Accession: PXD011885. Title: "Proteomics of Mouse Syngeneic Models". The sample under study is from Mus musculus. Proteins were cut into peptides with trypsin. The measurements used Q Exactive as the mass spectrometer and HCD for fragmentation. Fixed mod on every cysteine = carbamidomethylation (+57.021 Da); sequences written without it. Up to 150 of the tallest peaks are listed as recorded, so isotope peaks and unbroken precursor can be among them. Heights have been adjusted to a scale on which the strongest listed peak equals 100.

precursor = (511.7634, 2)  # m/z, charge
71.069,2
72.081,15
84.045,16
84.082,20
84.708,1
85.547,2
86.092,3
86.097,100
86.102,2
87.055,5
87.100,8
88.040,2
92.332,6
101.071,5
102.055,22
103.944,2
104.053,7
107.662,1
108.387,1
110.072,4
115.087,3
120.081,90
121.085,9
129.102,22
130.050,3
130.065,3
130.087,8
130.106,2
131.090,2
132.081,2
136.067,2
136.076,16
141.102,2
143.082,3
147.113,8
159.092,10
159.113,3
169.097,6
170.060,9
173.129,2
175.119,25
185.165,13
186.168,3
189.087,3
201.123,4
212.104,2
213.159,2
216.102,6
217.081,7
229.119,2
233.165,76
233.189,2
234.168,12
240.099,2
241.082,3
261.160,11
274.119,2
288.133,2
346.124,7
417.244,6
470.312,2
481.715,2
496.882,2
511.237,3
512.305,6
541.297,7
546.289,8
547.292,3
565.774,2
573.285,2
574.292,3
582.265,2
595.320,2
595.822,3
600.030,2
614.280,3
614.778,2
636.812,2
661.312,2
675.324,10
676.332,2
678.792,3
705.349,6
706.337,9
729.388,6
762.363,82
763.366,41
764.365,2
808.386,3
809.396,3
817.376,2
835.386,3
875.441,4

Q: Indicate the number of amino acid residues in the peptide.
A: Residue count: 8.

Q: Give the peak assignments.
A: immonium E-H2O = 84.05 | immonium L/I = 86.10 | immonium L/I M+1 = 87.10 | immonium E = 102.06 | immonium F = 120.08 | immonium F M+1 = 121.09 | internal IS-CO = 173.13 | y1 = 175.12 | internal SE-CO = 189.09 | internal IS = 201.12 | internal SE = 217.08 | a2 = 233.17 | a2 M+1 = 234.17 | b2 = 261.16 | internal SEE = 346.12 | y3 = 417.24 | y4 = 546.29 | y4 M+1 = 547.29 | y5 = 675.32 | y5 M+1 = 676.33 | y6 = 762.36 | y6 M+1 = 763.37 | y6 M+2 = 764.37 | y7 = 875.44

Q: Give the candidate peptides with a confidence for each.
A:
1) FISEEIER	very high

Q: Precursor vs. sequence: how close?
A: That is an error of +4.1 ppm, since the calculated m/z is 511.7613.

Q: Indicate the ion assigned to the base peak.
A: Identity of m/z 86.097: immonium L/I - the immonium ion of leucine or isoleucine.

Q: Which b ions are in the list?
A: b2.

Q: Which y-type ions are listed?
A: y1, y3, y4, y5, y6 and y7.